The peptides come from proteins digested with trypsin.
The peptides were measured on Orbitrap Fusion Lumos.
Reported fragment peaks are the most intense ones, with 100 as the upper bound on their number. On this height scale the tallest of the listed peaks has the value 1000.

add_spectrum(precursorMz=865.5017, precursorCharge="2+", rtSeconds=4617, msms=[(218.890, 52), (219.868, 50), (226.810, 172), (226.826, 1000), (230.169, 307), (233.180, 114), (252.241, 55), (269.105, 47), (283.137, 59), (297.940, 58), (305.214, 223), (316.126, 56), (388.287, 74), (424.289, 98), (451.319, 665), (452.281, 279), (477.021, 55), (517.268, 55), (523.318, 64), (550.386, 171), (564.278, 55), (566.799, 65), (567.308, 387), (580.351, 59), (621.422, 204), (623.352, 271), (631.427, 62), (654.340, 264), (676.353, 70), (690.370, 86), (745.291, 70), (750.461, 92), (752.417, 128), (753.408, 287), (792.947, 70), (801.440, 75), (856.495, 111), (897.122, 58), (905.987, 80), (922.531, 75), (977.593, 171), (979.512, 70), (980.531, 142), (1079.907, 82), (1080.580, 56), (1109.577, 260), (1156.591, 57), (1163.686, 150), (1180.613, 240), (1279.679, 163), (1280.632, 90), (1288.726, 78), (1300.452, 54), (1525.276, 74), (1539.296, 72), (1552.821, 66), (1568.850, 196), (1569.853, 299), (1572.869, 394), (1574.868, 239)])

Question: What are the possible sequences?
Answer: {"[TMTpro]-FDSVLNEAVK[TMTpro]": "99%"}

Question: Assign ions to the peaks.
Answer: 451.319 y1, 567.308 b2, 753.408 b4, 452.281 b1, 654.340 b3, 1109.577 b7, 1180.613 b8, 305.214 whole tag, 621.422 y3, 550.386 y2, 977.593 y6, 1279.679 b9, 1163.686 y8, 980.531 b6, 856.495 parent-H2O^2+, 424.289 a1, 750.461 y4

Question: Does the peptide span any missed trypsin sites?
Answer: It has none.

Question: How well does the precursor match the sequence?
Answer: That is an error of -1.1 ppm, since the calculated m/z is 865.5026.